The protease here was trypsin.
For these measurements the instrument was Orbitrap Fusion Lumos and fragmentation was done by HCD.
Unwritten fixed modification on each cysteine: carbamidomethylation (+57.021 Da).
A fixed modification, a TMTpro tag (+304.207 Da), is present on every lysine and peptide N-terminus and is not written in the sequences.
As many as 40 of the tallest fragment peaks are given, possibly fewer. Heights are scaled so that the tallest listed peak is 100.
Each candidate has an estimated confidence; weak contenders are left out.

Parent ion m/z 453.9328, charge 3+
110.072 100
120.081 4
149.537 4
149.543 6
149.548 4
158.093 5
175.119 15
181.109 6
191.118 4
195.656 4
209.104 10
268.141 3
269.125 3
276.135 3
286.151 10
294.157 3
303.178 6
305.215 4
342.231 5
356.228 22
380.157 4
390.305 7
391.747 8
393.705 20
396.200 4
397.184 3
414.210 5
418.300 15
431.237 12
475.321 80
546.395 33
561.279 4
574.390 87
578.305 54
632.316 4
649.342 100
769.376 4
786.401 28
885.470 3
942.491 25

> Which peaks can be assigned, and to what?
  110.072 immonium H
  120.081 immonium F
  158.093 y1-17
  175.119 y1
  181.109 internal HA-28
  209.104 internal HA
  276.135 internal FQ
  286.151 y2-17
  294.157 internal GVH
  303.178 y2
  305.215 whole tag
  356.228 b4(2+)
  390.305 a1
  391.747 b5(2+)
  393.705 y6(2+)
  414.210 y3-17
  418.300 b1
  431.237 y3
  475.321 b2
  546.395 a3
  561.279 y4-17
  574.390 b3
  578.305 y4
  632.316 y5-17
  649.342 y5
  769.376 y6-17
  786.401 y6
  885.470 y7
  942.491 y8

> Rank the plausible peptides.
IGVHAFQQR (confidence 99%)